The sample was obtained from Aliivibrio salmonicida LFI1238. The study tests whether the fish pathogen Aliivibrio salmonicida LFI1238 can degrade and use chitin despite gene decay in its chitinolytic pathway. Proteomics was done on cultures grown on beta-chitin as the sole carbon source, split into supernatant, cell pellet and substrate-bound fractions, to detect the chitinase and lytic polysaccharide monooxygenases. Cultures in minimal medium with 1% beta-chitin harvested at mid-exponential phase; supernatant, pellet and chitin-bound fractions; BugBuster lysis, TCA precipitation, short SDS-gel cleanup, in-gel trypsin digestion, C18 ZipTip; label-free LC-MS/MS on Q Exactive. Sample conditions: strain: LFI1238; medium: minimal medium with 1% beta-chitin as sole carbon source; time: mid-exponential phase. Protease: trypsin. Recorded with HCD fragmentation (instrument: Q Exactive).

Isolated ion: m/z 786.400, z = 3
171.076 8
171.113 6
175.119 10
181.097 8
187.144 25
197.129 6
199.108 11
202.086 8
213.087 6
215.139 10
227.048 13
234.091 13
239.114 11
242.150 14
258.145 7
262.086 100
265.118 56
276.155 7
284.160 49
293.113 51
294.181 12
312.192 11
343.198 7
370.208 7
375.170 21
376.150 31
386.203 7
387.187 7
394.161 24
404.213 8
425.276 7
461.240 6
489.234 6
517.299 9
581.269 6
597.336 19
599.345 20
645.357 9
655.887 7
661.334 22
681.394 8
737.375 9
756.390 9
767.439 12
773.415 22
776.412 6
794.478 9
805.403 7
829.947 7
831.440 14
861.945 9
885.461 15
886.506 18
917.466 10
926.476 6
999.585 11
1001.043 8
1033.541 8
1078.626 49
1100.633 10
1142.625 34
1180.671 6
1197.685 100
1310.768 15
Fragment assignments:
265.118: a2
293.113: b2
1078.626: y10-CH4SO
1142.625: y10
376.150: b3-H2O
394.161: b3
661.334: y5
597.336: y5-CH4SO
831.440: y7
294.181: internal PTI-H2O
767.439: y7-CH4SO
312.192: internal PTI
917.466: y16-NH3^2
175.119: y1
861.945: y15^2
343.198: internal TIQ
829.947: y15-CH4SO^2
805.403: y14^2
489.234: b4-H2O
Hits:
  YETIQLNDTHPTIGIPELM(ox)R: 0.90
Modified residues: oxidation on M19 | Chemical formula: C103H165N27O34S | Calculated monoisotopic mass: 2356.1733 Da | Bond coverage: 8 of 19 | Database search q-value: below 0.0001 | From protein: Alpha-1,4 glucan phosphorylase (malP, B6EQ29) | Location: 316-335 | Order not shown by the fragments: Y1-E2, I4-Q5, N7-H10, P11-I13, G14-I15, P16-M19